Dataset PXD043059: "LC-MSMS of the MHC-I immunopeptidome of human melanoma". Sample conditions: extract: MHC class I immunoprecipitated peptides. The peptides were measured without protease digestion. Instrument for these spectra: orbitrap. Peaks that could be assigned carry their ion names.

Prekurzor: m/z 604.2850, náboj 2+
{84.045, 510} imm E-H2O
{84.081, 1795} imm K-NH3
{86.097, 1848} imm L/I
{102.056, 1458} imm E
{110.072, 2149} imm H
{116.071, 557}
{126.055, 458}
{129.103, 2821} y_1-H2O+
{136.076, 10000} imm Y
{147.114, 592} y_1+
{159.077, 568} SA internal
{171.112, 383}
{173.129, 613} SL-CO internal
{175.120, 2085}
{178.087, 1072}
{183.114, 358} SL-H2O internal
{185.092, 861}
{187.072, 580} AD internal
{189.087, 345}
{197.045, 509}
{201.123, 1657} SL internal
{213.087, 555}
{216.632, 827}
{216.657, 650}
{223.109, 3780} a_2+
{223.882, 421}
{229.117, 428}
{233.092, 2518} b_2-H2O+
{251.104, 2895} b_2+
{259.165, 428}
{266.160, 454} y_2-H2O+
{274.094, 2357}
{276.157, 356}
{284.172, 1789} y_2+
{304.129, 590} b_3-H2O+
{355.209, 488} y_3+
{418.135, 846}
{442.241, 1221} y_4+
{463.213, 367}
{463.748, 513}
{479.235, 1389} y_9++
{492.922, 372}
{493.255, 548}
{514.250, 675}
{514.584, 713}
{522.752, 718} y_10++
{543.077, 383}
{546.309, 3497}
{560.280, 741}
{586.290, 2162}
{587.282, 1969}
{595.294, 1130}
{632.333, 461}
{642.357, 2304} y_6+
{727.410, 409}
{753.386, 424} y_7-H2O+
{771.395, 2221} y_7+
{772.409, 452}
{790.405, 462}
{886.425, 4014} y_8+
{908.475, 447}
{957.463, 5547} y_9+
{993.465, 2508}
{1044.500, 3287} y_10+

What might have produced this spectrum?
YSADESLSAHK - 0.99